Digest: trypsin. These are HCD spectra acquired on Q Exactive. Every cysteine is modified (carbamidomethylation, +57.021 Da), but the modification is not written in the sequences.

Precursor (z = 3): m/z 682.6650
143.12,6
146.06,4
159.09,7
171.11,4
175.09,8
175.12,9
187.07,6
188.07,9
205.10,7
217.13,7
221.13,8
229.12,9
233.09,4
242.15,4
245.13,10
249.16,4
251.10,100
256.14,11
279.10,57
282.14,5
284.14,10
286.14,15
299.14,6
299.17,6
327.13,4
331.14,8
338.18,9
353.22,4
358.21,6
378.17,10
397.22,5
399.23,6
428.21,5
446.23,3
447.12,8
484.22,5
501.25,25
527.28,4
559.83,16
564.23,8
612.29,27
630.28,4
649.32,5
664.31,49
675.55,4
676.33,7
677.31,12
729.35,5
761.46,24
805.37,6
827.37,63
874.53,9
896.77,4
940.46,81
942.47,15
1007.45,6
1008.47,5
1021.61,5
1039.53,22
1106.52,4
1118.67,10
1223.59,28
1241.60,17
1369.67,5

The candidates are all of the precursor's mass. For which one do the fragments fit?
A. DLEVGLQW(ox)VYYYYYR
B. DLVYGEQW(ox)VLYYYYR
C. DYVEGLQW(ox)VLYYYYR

C, peptide DYVEGLQW(ox)VLYYYYR.

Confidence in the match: 0.90
Peak labels: {"a2": 251.10, "y6": 940.46, "y5": 827.37, "b2": 279.10, "y4": 664.31, "y3": 501.25, "y7": 1039.53, "y8": 1241.60, "int VEG": 286.14, "b6": 677.31, "b3": 378.17, "y2": 338.18, "int VE": 229.12, "y1": 175.12, "int QW(ox)": 331.14, "b5": 564.23, "imm W": 159.09, "int YY-CO": 299.14, "b8": 1007.45, "int GL-CO": 143.12, "int EG": 187.07, "b7": 805.37, "int GLQ": 299.17, "int VEGL": 399.23, "int EGLQ": 428.21, "y9": 1369.67, "a6": 649.32, "y3-NH3": 484.22, "int LQ": 242.15, "b9": 1106.52, "int YY": 327.13, "int GL": 171.11}